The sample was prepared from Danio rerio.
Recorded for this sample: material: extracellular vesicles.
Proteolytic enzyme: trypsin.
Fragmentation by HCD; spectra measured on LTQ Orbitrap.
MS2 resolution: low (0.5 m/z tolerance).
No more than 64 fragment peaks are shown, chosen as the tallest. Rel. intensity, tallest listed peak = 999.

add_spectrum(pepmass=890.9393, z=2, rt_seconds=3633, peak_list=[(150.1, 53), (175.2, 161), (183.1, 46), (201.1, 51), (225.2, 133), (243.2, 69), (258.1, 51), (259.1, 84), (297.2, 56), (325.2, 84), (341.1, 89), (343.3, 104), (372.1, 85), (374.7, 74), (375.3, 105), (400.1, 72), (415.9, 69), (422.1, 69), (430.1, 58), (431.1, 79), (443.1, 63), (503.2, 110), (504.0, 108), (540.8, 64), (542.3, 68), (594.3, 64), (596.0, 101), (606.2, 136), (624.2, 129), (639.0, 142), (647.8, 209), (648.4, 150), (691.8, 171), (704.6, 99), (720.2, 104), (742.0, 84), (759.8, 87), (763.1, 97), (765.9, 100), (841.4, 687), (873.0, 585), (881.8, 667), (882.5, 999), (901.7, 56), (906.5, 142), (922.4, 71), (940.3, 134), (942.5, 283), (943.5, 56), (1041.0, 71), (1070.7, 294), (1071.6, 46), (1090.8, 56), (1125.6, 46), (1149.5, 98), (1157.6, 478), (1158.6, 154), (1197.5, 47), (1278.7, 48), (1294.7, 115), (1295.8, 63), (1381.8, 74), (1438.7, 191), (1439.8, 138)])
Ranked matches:
1. [Acetyl]-NWGSHSQTPQIQSIR - good, 85%
PTMs: acetylation on the N-terminus
Elemental formula: C76H117N25O25
Precursor error: -0.7 ppm
Matched intensity: 55%
Bonds covered: 10 of 14
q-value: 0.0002
Protein match: Crystallin, beta A1, like 1 (cryba1l1, A0A8M1N5I8)
Residues whose order the peaks leave open: N1-W2, P9-I11, S13-I14
Fragment matches: y7 = 841.4; parent-H2O^2 = 881.8; y10 = 1157.6; y9 = 1070.7; y8 = 942.5; y11^2 = 647.8; y13 = 1438.7; y12^2 = 691.8; y1 = 175.2; y10 iso1 = 1158.6; y11-H2O^2 = 639.0; y13 iso1 = 1439.8; b5-H2O = 606.2; b8 = 940.3; b5 = 624.2; y11 = 1294.7; y4 = 503.2; y3 = 375.3; b2 = 343.3; y13^2 = 720.2; a3 = 372.1; b2-H2O = 325.2; y12 = 1381.8; b3 = 400.1; b8-H2O = 922.4; y11 iso1 = 1295.8; y8 iso1 = 943.5; b11 = 1278.7; y9 iso1 = 1071.6